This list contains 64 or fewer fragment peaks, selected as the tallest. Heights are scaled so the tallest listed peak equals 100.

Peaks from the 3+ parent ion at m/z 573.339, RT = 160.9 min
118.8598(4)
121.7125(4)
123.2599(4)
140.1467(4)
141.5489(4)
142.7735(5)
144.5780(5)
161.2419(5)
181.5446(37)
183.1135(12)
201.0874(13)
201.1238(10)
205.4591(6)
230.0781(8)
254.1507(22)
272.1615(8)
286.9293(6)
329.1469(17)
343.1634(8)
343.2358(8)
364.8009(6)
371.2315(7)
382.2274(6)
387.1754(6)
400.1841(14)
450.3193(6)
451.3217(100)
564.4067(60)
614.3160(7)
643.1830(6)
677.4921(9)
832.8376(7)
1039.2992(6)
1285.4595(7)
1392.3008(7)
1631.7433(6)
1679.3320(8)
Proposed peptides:
#1 VTAVNDIAEQLLK[TMTpro] | 0.99
Modifications: a TMTpro tag on K13; Chemical formula: C70[13C]7H133N17[15N]2O24; Calculated monoisotopic mass: 1716.9946 Da; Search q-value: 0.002; From protein: Spectrin beta chain (Sptbn2, Q68FG2); Protein positions: 908-920; Protein's organism: Mus musculus; Measured neutral mass: 1716.995 Da; Residues the ladder does not order: V1-T2, N5-Q10
Marked peaks: 451.3217 -> y1, 564.4067 -> y2, 677.4921 -> y3, 201.1238 -> b2, 272.1615 -> b3, 371.2315 -> b4, 183.1135 -> b2-H2O, 254.1507 -> b3-H2O, 343.2358 -> a4, 201.0874 -> internal-AE, 230.0781 -> internal-ND, 329.1469 -> internal-VND, 343.1634 -> internal-NDI, 400.1841 -> internal-AVND

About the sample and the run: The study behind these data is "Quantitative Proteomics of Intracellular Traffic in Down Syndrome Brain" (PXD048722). The sample was prepared from Mus musculus. Cortex synaptic (Triton-insoluble) fraction; urea/thiourea extraction, barocycler trypsin digestion, TMTpro 16plex labelling, high-pH reversed-phase fractionation with concatenation; nanoLC C18 on Orbitrap Eclipse with FAIMS (CV -45/-60/-75), HCD MS2. For digestion, trypsin was used.